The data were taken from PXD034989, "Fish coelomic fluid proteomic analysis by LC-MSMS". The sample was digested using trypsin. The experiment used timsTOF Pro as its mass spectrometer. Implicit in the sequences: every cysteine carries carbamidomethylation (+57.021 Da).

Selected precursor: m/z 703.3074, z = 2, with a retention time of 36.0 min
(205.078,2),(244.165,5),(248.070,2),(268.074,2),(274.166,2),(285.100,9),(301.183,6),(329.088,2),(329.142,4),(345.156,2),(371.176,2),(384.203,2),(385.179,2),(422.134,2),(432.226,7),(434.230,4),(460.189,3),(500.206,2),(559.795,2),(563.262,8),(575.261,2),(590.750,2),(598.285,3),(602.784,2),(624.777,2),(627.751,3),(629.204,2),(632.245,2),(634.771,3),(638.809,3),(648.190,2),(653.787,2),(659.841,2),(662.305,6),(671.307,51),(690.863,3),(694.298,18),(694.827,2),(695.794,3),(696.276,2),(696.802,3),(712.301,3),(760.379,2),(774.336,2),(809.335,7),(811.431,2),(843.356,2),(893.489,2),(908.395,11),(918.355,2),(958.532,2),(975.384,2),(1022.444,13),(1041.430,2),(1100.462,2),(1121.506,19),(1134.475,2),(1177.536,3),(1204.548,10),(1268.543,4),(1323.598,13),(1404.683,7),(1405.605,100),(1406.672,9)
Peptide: HM(ox)VNVDMMMGPK
Probability correct: 0.99
Alternative assignments: n/a
Calculated monoisotopic mass: 1404.6022 Da
Bond coverage: 10 of 11
Stretches of unproven order: P11-K12
Marked peaks: prec (1405.605), prec-CH4SO^2 (671.307), y10 (1121.506), y6 (694.298), y9 (1022.444), y8 (908.395), y11-CH4SO (1204.548), b2 (285.100), y5 (563.262), y7 (809.335), y4 (432.226), y3 (301.183), y2 (244.165), y11 (1268.543), internal NVD (329.142), y11^2 (634.771), b6 (712.301), b9-CH4SO (1041.430), b7 (843.356)